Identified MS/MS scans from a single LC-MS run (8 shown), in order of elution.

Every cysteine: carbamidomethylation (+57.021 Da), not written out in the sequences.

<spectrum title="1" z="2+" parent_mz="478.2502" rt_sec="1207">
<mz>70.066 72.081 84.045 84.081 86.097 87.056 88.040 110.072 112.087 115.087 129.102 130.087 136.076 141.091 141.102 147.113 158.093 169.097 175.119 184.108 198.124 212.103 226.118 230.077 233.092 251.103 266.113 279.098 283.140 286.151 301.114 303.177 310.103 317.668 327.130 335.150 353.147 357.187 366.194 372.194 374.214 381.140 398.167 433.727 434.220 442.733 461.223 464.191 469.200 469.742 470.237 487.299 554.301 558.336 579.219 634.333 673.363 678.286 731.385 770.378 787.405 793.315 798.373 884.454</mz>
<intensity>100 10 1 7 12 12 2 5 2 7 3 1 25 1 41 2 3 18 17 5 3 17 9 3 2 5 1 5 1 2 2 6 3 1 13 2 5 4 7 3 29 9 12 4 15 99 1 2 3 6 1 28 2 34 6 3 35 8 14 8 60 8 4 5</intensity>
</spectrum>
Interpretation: APNDALAQR
Conf.: 99%
Could also be: none in contention
Molecular formula: C39H66N14O14; Error: -2.6 ppm; Order taken from the database: none
Peak identities:
70.066 imm. P
84.045 imm. Q-NH3
86.097 imm. L/I
87.056 imm. N
88.040 imm. D
112.087 imm. R-NH3
141.102 a2
158.093 y1-NH3
169.097 b2
175.119 y1
184.108 PN-CO internal
212.103 PN internal
230.077 ND internal
266.113 b3-NH3
283.140 b3
286.151 y2-NH3
301.114 NDA internal
303.177 y2
327.130 PND internal
357.187 y3-NH3
374.214 y3
381.140 b4-NH3
398.167 b4
433.727 y8-H2O++
434.220 y8-NH3++
442.733 y8++
469.200 b5
469.742 parent-NH3++
487.299 y4
558.336 y5
673.363 y6
770.378 y7-NH3
787.405 y7
884.454 y8
Another precursor seems to contribute: YDVDECR (2+, m/z 478.69): b2 279.098, y2 335.150, y3 464.191, y4 579.219, y5 678.286, y6 793.315

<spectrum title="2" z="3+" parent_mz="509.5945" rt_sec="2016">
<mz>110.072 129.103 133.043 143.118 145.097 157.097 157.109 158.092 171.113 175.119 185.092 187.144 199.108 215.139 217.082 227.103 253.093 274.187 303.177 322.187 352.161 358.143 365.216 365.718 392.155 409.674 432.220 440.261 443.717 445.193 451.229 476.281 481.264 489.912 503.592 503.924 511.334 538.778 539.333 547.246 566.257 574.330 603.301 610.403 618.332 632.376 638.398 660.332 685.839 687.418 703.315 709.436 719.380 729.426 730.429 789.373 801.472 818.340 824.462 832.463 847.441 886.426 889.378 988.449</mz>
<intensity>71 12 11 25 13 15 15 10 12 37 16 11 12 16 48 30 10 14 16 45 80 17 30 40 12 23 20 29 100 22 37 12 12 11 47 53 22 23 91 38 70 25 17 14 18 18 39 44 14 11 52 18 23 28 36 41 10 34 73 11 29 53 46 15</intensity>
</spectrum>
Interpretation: RPVSVVADHDEFR
Conf.: 99%
Could also be: none in contention
Molecular formula: C66H103N21O21; Error: -1.4 ppm; Order taken from the database: P2-S4
Peak identities:
110.072 imm. H
143.118 VA-CO internal
157.109 y1-H2O
158.092 y1-NH3
171.113 VA internal
175.119 y1
253.093 DH internal
322.187 y2
352.161 y5++
409.674 y6++
440.261 b4
445.193 y7++
451.229 y3
481.264 b9++
503.592 parent-H2O+++
503.924 parent-NH3+++
511.334 a5
538.778 b10++
539.333 b5
566.257 y4
603.301 b11++
610.403 a6
638.398 b6
685.839 y12++
703.315 y5
709.436 b7
818.340 y6
824.462 b8
889.378 y7
988.449 y8

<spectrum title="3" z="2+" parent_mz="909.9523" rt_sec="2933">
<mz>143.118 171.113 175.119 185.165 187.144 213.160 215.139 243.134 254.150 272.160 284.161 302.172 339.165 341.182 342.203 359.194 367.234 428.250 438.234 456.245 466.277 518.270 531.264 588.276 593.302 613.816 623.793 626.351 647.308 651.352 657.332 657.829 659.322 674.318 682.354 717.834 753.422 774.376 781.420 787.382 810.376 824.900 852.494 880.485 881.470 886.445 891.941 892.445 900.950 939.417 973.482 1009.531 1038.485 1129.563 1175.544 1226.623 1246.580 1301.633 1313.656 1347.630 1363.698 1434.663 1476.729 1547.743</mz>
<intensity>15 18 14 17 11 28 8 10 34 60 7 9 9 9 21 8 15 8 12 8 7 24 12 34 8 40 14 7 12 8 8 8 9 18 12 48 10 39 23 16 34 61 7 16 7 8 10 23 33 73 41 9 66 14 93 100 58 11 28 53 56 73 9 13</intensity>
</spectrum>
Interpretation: GITISTAHVEYETQNR
Conf.: 99%
Could also be: none in contention
Molecular formula: C77H123N23O28; Error: -0.4 ppm; Protein match: Elongation factor Tu (tuf_1, A0A9W6GUG1); Residues: 60-75; Order taken from the database: G1-I2, T13-N15
Peak identities:
143.118 a2
171.113 b2
175.119 y1
187.144 IT-CO internal
215.139 IT internal
254.150 b3-H2O
272.160 b3
284.161 TIS-H2O internal
302.172 TIS internal
367.234 b4-H2O
518.270 y4
588.276 y9++
623.793 y10++
626.351 b7-H2O
647.308 y5
674.318 y11++
717.834 y12++
753.422 a8
774.376 y13++
781.420 b8
810.376 y6
824.900 y14++
852.494 a9
880.485 b9
900.950 parent-H2O++
939.417 y7
1009.531 b10
1038.485 y8
1175.544 y9
1246.580 y10
1301.633 b12
1347.630 y11
1434.663 y12
1547.743 y13
Another precursor seems to contribute: VLEYSPGVSVQQGNNAR (2+, m/z 909.46): b2 213.160, b3 342.203, y5 531.264, y6 659.322, y7 787.382, y8 886.445, y9 973.482, y11 1129.563, y12 1226.623, y13 1313.656

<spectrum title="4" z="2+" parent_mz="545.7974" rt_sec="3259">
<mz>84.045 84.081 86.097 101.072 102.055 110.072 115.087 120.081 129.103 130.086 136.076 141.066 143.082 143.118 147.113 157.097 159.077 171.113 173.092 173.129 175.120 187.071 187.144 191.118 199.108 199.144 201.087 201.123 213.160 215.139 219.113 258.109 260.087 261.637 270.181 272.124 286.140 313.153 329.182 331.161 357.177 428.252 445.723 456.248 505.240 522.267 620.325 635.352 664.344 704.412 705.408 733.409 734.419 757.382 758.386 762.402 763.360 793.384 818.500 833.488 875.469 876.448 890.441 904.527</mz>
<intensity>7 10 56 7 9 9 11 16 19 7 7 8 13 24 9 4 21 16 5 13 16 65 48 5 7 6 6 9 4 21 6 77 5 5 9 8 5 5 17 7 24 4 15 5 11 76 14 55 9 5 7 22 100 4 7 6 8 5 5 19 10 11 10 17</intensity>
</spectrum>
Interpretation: GEAVVLPSYR
Conf.: 99%
Could also be: none in contention
Molecular formula: C49H79N13O15; Error: -1.5 ppm; Order taken from the database: G1-E2, P7-Y9
Peak identities:
84.045 imm. E-H2O
86.097 imm. L/I
102.055 imm. E
136.076 imm. Y
143.118 AV-CO internal
159.077 a2
171.113 AV internal
173.092 EA-CO internal
175.120 y1
187.071 b2
199.144 VV internal
201.087 EA internal
213.160 VL internal
258.109 b3
270.181 AVV internal
329.182 a4
357.177 b4
428.252 a5
456.248 b5
505.240 y4-NH3
522.267 y4
635.352 y5
734.419 y6
833.488 y7
904.527 y8

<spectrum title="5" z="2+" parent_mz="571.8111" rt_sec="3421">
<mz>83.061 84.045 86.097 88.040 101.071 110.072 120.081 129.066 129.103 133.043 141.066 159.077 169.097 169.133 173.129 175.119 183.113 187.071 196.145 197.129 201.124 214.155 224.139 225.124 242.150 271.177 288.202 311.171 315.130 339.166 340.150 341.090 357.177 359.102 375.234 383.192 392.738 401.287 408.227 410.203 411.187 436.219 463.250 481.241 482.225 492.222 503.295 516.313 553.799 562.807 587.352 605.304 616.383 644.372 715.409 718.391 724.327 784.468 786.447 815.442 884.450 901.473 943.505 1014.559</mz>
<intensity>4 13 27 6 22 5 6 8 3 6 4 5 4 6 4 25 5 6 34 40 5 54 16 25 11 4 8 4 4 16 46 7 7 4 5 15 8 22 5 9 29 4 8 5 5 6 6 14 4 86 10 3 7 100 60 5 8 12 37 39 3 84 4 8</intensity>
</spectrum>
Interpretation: QLDAAGADILR
Conf.: 99%
Could also be: none in contention
Molecular formula: C48H83N15O17; Error: -1.3 ppm; Protein match: NAD(P)/FAD-dependent oxidoreductase (F7D13_10490, A0ABX6EKC8); Residues: 190-200; Order taken from the database: none
Peak identities:
84.045 imm. Q-NH3
86.097 imm. L/I
88.040 imm. D
101.071 a1
129.066 AG internal
159.077 DA-CO internal
175.119 y1
187.071 DA internal
214.155 a2
224.139 b2-H2O
225.124 b2-NH3
242.150 b2
271.177 y2-NH3
288.202 y2
315.130 DAAG internal
339.166 b3-H2O
340.150 b3-NH3
357.177 b3
401.287 y3
410.203 b4-H2O
411.187 b4-NH3
481.241 b5-H2O
482.225 b5-NH3
516.313 y4
562.807 parent-H2O++
587.352 y5
644.372 y6
715.409 y7
724.327 b8-H2O
786.447 y8
884.450 y9-NH3
901.473 y9
1014.559 y10

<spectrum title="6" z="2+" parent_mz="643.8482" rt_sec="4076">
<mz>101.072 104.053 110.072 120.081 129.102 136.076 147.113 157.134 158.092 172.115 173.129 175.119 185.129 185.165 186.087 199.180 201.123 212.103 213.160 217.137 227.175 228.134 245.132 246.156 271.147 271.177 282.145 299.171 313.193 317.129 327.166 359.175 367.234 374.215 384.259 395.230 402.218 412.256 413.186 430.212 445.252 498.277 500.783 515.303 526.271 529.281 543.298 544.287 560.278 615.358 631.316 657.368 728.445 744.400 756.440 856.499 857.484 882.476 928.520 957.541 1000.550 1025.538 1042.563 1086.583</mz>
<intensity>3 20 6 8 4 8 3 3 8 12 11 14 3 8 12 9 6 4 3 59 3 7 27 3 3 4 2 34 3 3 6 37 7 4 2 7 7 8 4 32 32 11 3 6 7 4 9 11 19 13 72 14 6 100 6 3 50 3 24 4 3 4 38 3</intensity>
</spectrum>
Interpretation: MLNALIADAQAR
Conf.: 99%
Could also be: none in contention
Molecular formula: C54H95N17O17S; Error: +0.5 ppm; Protein match: Uncharacterized protein (EHO51_03495, A0A3G8M3I9); Residues: 1-12; Order taken from the database: M1-L2
Peak identities:
101.072 imm. Q
104.053 imm. M
157.134 AL-CO internal
158.092 y1-NH3
175.119 y1
185.129 AL internal
186.087 NA internal
199.180 LI-CO internal
217.137 a2
227.175 LI internal
228.134 LN internal
245.132 b2
246.156 y2
299.171 LNA internal
359.175 b3
374.215 y3
402.218 a4
412.256 LNAL internal
413.186 b4-NH3
430.212 b4
445.252 y4
515.303 a5
526.271 b5-NH3
543.298 b5
560.278 y5
631.316 y6
744.400 y7
857.484 y8
928.520 y9
1025.538 y10-NH3
1042.563 y10

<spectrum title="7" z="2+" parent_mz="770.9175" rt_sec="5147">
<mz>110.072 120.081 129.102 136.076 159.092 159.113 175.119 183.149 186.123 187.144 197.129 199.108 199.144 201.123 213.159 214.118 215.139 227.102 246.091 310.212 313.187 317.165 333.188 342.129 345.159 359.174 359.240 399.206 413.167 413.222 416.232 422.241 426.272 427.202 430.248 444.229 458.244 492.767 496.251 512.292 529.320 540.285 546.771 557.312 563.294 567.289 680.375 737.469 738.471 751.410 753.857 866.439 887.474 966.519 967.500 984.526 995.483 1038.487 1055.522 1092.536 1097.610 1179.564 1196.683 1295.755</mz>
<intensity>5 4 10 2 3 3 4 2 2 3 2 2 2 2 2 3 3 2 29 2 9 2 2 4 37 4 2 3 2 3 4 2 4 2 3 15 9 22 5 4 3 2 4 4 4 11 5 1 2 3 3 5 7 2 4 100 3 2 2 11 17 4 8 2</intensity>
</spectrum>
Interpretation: MNVVLPPQVPFGSR
Conf.: 98%
Could also be: none in contention
Molecular formula: C70H113N19O18S; Error: -1.8 ppm; Order taken from the database: M1-N2, P7-V9, P10-S13
Peak identities:
120.081 imm. F
175.119 y1
186.123 NV-CO internal
197.129 VP internal
199.144 VV internal
213.159 VL internal
214.118 NV internal
246.091 b2
310.212 VLP internal
313.187 NVV internal
317.165 a3
345.159 b3
416.232 a4
422.241 PPQV internal
426.272 NVVL internal
427.202 b4-NH3
444.229 b4
492.767 y9++
529.320 a5
540.285 b5-NH3
557.312 b5
563.294 y5
887.474 y8
966.519 y9-H2O
967.500 y9-NH3
984.526 y9
1097.610 y10
1196.683 y11
1295.755 y12

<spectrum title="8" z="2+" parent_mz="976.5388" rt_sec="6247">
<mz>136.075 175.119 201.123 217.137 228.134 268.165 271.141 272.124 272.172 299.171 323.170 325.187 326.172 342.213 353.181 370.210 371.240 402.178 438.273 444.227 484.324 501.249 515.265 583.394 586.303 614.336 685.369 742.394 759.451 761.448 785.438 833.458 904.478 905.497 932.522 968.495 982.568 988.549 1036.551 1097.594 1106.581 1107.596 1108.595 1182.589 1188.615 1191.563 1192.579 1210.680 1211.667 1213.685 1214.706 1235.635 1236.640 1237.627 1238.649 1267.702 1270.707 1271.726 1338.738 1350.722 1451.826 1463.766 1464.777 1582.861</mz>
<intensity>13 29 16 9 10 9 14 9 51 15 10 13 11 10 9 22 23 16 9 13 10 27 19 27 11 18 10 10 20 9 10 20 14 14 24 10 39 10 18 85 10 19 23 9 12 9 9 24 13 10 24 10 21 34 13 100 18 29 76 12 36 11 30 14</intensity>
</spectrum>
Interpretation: AAVGAMLAGLDGNIDVIVPR
Conf.: 99%
Could also be: none in contention
Molecular formula: C85H146N24O26S; Error: +3.6 ppm; Order taken from the database: V3-G4, G12-D15
Peak identities:
175.119 y1
228.134 NI internal
272.172 y2
299.171 b4
342.213 a5
370.210 b5
371.240 y3
484.324 y4
501.249 b6
583.394 y5
614.336 b7
685.369 b8
742.394 b9
905.497 y18++
982.568 y9
1097.594 y10
1210.680 y11
1236.640 b14-H2O
1237.627 b14-NH3
1267.702 y12
1338.738 y13
1451.826 y14
1582.861 y15

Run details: Source organism: Methylocystis hydrogenophila. Conditions of this sample: strain: SC2; material: cells. Digestion protease: trypsin. Instrument | Q Exactive.